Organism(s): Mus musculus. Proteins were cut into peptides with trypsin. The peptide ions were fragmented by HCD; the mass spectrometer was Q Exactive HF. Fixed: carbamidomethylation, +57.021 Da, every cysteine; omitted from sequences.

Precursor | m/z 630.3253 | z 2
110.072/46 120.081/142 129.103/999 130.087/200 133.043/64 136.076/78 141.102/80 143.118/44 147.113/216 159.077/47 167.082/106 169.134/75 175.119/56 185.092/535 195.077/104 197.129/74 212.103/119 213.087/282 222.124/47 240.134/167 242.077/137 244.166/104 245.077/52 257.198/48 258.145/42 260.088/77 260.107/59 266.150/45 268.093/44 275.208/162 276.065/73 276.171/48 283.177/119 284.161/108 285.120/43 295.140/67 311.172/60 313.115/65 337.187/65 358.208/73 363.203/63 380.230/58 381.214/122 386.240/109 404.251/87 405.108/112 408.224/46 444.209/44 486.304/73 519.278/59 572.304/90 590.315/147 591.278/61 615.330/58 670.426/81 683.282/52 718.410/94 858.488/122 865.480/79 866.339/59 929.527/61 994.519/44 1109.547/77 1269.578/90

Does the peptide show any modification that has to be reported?
No modifications to list.

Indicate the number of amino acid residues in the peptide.
Number of residues: 13.

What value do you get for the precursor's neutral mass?
The value is 1258.636 Da, the product of (m/z − 1.00728) and 2.

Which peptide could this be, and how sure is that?
GDSAAGMAIKNPK
Confidence: high
Other possibilities: none found

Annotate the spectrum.
129.103 = y1-H2O | 130.087 = y1-NH3 | 147.113 = y1 | 242.077 = b3-H2O | 244.166 = y2 | 260.088 = b3 | 313.115 = b4-H2O | 358.208 = y3 | 486.304 = y4 | 670.426 = y6 | 858.488 = y8 | 929.527 = y9